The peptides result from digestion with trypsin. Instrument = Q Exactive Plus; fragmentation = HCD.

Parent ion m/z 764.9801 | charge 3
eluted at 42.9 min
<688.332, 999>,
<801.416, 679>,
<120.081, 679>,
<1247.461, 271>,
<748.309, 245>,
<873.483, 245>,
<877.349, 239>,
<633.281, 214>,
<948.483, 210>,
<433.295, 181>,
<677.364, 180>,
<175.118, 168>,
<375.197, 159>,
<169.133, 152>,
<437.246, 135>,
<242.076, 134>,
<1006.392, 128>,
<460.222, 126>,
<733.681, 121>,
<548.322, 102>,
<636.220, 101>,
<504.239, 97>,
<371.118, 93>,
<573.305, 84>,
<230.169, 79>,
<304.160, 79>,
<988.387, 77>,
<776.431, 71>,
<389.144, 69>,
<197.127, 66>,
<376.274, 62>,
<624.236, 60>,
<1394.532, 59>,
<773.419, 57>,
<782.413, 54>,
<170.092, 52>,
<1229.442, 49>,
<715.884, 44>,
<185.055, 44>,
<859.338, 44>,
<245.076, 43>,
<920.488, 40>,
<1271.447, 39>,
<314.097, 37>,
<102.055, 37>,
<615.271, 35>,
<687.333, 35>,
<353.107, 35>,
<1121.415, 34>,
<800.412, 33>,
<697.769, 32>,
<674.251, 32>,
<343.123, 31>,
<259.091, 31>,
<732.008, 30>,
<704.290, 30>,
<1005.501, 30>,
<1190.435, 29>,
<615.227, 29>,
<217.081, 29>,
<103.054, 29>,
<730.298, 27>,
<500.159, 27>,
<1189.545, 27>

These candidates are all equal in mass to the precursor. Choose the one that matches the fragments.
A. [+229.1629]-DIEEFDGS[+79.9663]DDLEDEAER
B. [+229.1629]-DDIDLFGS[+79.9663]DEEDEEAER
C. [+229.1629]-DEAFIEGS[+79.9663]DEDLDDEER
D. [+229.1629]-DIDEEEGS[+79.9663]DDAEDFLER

The answer is B.

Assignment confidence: almost certain, 99%
Peak assignments:
m/z 102.055: Imm-E
m/z 120.081: Imm-F
m/z 175.118: y1+
m/z 217.081: DE-CO internal
m/z 230.169: intact tag
m/z 245.076: DE internal
m/z 259.091: EE internal
m/z 304.160: y2+
m/z 375.197: y3+
m/z 460.222: b2+
m/z 504.239: y4+
m/z 573.305: b3+
m/z 615.271: y5-H2O+
m/z 624.236: y11-H3PO4++
m/z 633.281: y5+
m/z 688.332: b4+
m/z 697.769: y12-H3PO4++
m/z 730.298: y6-H2O+
m/z 748.309: y6+
m/z 773.419: a5+
m/z 801.416: b5+
m/z 859.338: y7-H2O+
m/z 877.349: y7+
m/z 920.488: a6+
m/z 948.483: b6+
m/z 988.387: y8-H2O+
m/z 1005.501: b7+
m/z 1006.392: y8+
m/z 1121.415: y9+
m/z 1189.545: b9-H3PO4+
m/z 1190.435: y10-H3PO4+
m/z 1247.461: y11-H3PO4+
m/z 1394.532: y12-H3PO4+